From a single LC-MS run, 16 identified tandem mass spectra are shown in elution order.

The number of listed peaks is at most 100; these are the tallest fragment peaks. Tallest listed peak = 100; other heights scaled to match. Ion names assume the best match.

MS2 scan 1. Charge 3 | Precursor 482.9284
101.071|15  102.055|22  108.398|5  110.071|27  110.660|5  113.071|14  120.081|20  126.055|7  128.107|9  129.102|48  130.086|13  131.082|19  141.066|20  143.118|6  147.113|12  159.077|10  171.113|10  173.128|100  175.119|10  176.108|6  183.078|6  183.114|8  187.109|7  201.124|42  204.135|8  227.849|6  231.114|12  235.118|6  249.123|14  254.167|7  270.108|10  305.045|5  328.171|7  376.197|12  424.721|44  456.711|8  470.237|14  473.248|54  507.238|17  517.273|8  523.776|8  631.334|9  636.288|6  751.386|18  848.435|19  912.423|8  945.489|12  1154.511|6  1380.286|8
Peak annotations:
Imm-H 110.071
int(SA-CO) 131.082
int(SA-H2O) 141.066
int(SA) 159.077
a2 173.128
y1 175.119
b2-H2O 183.114
b2 201.124
int(PH) 235.118
y7++ 376.197
y8++ 424.721
y9++ 473.248
y5 517.273
y10++ 523.776
y7 751.386
y8 848.435
y9 945.489
Candidate: TVVTTPPPHSASPR, 99%

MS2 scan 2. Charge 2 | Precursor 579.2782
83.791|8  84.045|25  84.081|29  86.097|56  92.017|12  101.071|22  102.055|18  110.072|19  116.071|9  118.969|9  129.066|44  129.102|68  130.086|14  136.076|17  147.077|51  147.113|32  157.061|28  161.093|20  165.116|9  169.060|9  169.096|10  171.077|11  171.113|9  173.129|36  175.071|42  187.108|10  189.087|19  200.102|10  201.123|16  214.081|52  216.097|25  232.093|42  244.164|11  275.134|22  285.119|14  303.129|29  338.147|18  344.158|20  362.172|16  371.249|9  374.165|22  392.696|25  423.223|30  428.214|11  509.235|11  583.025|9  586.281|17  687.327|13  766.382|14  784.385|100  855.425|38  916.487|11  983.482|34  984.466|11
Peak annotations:
Imm-E-H2O 84.045
Imm-K-NH3 84.081
int(GA-CO) 101.071
Imm-E 102.055
int(GA) 129.066
y1-H2O 129.102
y1-NH3 130.086
Imm-Y 136.076
a2 147.077
y1 147.113
b2-H2O 157.061
int(AP) 169.096
b2 175.071
int(GAA) 200.102
b3-H2O 214.081
int(SGA) 216.097
b3 232.093
a4 275.134
b4-H2O 285.119
b4 303.129
int(PTY-H2O) 344.158
int(PTY) 362.172
b5 374.165
y6++ 392.696
y3 423.223
y7++ 428.214
int(PTYF) 509.235
y4 586.281
y5 687.327
y6-H2O 766.382
y6 784.385
y7 855.425
y9 983.482
Candidate: SSGAAPTYFEK, 99%

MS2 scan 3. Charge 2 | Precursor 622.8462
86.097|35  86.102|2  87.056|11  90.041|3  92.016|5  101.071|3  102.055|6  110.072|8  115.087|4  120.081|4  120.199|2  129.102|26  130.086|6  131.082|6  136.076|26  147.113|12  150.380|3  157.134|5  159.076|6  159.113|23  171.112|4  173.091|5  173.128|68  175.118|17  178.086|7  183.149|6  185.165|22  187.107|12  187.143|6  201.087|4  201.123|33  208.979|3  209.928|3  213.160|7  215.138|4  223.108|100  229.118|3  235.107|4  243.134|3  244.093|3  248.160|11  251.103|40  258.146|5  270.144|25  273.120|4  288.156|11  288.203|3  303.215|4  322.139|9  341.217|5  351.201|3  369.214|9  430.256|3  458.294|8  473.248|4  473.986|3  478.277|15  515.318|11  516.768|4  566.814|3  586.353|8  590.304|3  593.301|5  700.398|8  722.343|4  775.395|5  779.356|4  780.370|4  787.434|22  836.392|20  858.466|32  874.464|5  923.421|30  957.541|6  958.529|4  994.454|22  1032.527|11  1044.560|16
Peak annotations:
Imm-L/I 86.097
Imm-N 87.056
y1-H2O 129.102
y1-NH3 130.086
y1 147.113
a2 173.128
b2 201.123
y2 248.160
int(SVA) 258.146
b3-H2O 270.144
int(ASN) 273.120
b3 288.156
b4-H2O 369.214
y4 458.294
y5 515.318
y6 586.353
y7 700.398
y8 787.434
y9 858.466
y10 957.541
y11 1044.560
Candidate: SLSVASNAGPITK, 99%

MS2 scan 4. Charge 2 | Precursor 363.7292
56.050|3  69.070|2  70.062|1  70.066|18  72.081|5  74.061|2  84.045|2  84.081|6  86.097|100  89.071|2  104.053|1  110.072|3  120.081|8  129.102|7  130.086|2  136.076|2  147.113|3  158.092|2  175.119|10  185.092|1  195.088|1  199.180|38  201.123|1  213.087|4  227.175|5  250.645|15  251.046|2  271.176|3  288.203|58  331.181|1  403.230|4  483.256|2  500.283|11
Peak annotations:
Imm-P 70.066
Imm-K-NH3 84.081
Imm-L/I 86.097
y1-H2O 129.102
y1-NH3 130.086
y1 147.113
b2 185.092
Candidate: SPGPKLK, 85% or something unlisted, 15%

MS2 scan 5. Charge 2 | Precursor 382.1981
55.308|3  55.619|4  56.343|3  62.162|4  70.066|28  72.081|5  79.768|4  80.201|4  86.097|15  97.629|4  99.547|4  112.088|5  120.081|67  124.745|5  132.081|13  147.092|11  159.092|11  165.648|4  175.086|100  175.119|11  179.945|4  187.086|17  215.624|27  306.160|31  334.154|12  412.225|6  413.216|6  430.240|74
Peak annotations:
Imm-R-NH3 112.088
y1 175.119
y2 306.160
Candidate: SKQGGMR, 90%

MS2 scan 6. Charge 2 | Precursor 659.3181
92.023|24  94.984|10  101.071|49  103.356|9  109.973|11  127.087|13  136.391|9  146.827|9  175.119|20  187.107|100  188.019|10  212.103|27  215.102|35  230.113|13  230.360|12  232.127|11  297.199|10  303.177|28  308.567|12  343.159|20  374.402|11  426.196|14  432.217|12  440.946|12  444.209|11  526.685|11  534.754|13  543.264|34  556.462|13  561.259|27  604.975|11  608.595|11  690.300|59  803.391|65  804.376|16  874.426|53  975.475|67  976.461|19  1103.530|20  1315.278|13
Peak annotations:
Imm-Q 101.071
y1 175.119
a2 187.107
int(QT-H2O) 212.103
b2 215.102
int(QT) 230.113
y2 303.177
b3 343.159
b4-H2O 426.196
y3 432.217
b4 444.209
y9-H2O++ 543.264
y4 561.259
y5 690.300
y6 803.391
y7 874.426
y8 975.475
y9 1103.530
Candidate: DVQTALEEEQR, 99%

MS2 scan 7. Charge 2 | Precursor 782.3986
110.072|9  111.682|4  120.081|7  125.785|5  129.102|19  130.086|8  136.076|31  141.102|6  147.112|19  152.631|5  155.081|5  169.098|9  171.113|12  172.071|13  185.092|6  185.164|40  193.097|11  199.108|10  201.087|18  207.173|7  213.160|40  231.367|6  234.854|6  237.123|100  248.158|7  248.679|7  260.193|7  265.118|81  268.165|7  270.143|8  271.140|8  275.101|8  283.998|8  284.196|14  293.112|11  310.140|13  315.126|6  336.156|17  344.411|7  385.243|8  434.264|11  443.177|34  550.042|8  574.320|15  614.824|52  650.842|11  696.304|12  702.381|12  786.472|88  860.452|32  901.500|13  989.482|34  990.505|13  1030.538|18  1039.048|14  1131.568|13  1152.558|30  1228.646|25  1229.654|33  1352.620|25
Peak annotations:
y1-H2O 129.102
y1-NH3 130.086
Imm-Y 136.076
int(AP-CO) 141.102
y1 147.112
int(PG) 155.081
int(AP) 169.098
int(PT-CO) 171.113
int(PT) 199.108
a2 237.123
y2 248.158
b2 265.118
int(APT) 270.143
b3 336.156
int(VVSV) 385.243
y4 434.264
int(PTED) 443.177
y12++ 614.824
y8 786.472
y9 901.500
y10 1030.538
y12 1228.646
y12 13C 1229.654
Candidate: TYAPTEDPGVVSVTK, 99%
Likely interfering peptide: LVAEYESAQQDALK (2+, m/z 782.90): b2 213.160, b3 284.196, y5 574.320, y6 702.381, y8 860.452, y9 989.482, y10 1152.558

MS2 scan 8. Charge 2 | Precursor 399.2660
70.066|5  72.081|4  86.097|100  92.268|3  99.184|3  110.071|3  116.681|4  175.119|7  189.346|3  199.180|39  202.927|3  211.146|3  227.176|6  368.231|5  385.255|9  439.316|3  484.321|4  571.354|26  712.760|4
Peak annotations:
Imm-P 70.066
Imm-V 72.081
Imm-L/I 86.097
y1 175.119
a2 199.180
int(PL) 211.146
b2 227.176
y3-NH3 368.231
y3 385.255
y4 484.321
y5 571.354
Candidate: ILSVPLR, 95%

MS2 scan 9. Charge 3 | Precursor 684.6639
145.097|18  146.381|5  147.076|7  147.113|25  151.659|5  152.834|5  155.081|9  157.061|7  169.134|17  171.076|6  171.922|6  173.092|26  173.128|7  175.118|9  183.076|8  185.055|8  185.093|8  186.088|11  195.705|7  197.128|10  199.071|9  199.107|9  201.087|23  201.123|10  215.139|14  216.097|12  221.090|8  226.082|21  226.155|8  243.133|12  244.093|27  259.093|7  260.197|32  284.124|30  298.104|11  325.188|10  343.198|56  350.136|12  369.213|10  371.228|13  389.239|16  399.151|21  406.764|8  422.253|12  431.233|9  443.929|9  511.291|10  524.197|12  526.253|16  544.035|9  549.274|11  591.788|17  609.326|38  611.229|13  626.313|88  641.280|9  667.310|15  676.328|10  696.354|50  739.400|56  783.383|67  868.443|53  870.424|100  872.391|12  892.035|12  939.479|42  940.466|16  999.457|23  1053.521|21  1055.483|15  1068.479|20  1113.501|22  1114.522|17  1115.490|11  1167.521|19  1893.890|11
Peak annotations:
y1 147.113
int(EA-CO) 173.092
int(EA-H2O) 183.076
int(AN) 186.088
int(EA) 201.087
int(LE-CO) 215.139
int(NE-CO) 216.097
int(GY) 221.090
int(NE-H2O) 226.082
int(LE) 243.133
int(NE) 244.093
y2 260.197
int(DPA) 284.124
b3-H2O 325.188
b3 343.198
int(GYE) 350.136
y3-H2O 371.228
y3 389.239
int(DPAD) 399.151
b5 511.291
int(PADLE) 526.253
b11++ 591.788
y5 609.326
b6 626.313
y6 696.354
b7 739.400
y7 783.383
b8 868.443
y8 870.424
b9 939.479
y9 999.457
b10 1053.521
y10 1113.501
y11-NH3 1167.521
Candidate: KVDPADLEANESSSGYEIK, 99%

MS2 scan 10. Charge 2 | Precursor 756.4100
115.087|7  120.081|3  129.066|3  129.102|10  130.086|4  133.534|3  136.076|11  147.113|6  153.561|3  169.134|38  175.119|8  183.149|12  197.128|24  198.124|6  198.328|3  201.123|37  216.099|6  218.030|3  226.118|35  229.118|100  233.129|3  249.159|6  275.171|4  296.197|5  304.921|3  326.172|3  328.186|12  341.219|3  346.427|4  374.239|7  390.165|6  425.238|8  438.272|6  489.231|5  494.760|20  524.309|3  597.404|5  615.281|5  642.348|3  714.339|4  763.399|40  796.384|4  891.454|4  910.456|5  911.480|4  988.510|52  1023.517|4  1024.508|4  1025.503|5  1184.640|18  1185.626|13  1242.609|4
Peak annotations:
y1-H2O 129.102
y1-NH3 130.086
Imm-Y 136.076
y1 147.113
int(VP-CO) 169.134
int(VP) 197.128
int(PQ-CO) 198.124
a2 201.123
int(PQ) 226.118
b2 229.118
y2 275.171
int(VPV) 296.197
int(EVP) 326.172
b3 328.186
y3 374.239
int(PYE) 390.165
b4 425.238
int(PYEV) 489.231
y8++ 494.760
b5 524.309
int(PQPYE) 615.281
y11++ 642.348
y6 763.399
y7 891.454
y8 988.510
y10 1184.640
Candidate: VEVPVPQPYEVQK, 99%

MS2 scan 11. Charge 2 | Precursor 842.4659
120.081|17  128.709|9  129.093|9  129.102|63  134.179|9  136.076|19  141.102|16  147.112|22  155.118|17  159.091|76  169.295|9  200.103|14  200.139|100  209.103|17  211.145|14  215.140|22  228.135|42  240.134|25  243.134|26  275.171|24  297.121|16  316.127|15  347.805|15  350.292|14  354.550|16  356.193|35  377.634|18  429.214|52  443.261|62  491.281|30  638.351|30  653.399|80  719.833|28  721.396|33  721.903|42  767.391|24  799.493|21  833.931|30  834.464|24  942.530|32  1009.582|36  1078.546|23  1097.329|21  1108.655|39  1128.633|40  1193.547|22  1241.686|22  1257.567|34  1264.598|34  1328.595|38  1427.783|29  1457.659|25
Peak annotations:
Imm-F 120.081
y1-H2O 129.102
y1 147.112
Imm-W 159.091
int(AGA) 200.103
y2-H2O 200.139
a2 215.140
b2 243.134
y3 275.171
b3 429.214
y5 443.261
y7 653.399
y13++ 721.396
y13++ 13C 721.903
y10 1009.582
y11 1108.655
Candidate: IEWFVNNKPLPAGAK, 99%

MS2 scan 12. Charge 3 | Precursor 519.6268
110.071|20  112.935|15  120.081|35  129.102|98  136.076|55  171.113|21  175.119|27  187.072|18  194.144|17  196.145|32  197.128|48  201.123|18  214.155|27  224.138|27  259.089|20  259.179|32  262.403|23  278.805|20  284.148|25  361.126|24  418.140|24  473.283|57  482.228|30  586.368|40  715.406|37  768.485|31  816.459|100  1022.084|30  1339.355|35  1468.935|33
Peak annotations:
y1 175.119
a2 214.155
b2-H2O 224.138
y4 473.283
b4-H2O 482.228
y5 586.368
y6 715.406
y7 816.459
Candidate: QLEELKTELANLR, 90%

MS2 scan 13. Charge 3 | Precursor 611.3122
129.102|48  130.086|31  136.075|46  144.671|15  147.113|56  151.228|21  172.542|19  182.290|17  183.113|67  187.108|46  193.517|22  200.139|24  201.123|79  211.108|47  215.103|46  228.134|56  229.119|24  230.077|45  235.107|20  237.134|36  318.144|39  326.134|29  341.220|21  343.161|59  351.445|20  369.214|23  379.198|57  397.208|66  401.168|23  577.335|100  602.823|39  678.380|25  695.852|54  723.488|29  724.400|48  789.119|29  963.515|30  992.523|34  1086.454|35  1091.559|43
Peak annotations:
y1-H2O 129.102
y1-NH3 130.086
Imm-Y 136.075
y1 147.113
int(DV-CO) 187.108
a2 200.139
int(DI-CO) 201.123
b2-NH3 211.108
int(DV) 215.103
b2 228.134
int(DI) 229.119
int(ND) 230.077
int(PGY) 318.144
b3-NH3 326.134
b3 343.161
int(DVAD) 401.168
y5 577.335
y10++ 602.823
y12++ 695.852
y6 724.400
y9 1091.559
Candidate: LNDVADIETHFPGYLK, 99%

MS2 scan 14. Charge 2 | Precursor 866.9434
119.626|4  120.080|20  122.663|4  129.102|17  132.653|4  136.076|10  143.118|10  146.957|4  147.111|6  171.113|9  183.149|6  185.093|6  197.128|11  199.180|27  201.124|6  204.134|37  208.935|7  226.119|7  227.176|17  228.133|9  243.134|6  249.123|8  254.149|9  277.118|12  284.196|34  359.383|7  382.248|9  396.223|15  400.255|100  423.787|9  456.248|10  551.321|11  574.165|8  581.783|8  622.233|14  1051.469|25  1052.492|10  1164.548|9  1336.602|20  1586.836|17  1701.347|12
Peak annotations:
y1-H2O 129.102
int(LG-CO) 143.118
y1 147.111
int(LG) 171.113
int(PV) 197.128
a2 199.180
y2 204.134
b2 227.176
int(GLG) 228.133
int(PVG) 254.149
b3 284.196
y4 400.255
b6-H2O 551.321
y11 1051.469
y12 1164.548
y14 1336.602
Candidate: ILGLGDLGAC[+45.9877]GM[+15.9949]GIPVGK, 90%

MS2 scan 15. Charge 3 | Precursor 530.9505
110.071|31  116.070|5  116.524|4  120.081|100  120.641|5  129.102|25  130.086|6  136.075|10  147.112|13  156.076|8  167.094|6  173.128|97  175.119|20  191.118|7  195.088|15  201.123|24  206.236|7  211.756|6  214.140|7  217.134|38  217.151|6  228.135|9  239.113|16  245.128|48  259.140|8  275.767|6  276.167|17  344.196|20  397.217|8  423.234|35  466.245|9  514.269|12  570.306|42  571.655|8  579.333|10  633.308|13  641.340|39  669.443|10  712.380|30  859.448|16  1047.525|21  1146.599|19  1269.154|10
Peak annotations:
Imm-F 120.081
a2 173.128
y1 175.119
b2 201.123
int(PF-CO) 217.134
int(PF) 245.128
y2-NH3 259.140
y2 276.167
int(VPF) 344.196
y3 423.234
y4 570.306
y5 641.340
y6 712.380
y7 859.448
y9 1047.525
y10 1146.599
Candidate: TVPFVSTFAAFFTR, 99%

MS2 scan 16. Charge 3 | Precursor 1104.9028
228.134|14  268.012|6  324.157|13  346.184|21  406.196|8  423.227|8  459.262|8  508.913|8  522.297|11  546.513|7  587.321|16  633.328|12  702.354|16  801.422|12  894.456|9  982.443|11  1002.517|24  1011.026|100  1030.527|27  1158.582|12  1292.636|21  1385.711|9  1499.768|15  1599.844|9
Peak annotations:
b2 228.134
int(PPE) 324.157
y3 346.184
int(LYE) 406.196
int(VPPE) 423.227
y4 459.262
y5 587.321
b5 633.328
y6 702.354
y7 801.422
y18-NH3++ 1002.517
y18++ 1011.026
y9 1030.527
y10 1158.582
b11 1292.636
y12 1385.711
y13 1499.768
Candidate: INLYEIFGDQVPPEVVNNLQTQVDQIGRN, 90%

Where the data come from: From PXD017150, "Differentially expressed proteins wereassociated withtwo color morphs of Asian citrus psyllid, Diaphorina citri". Organism of origin: Diaphorina citri. Whole psyllids cryoground, TCA/acetone precipitation, urea/TEAB resuspension, DTT reduction, MMTS alkylation, trypsin digestion, MCX SPE cleanup; LC-MS/MS on a Q Exactive. Peptides were produced with trypsin as the protease. Recorded on Q Exactive.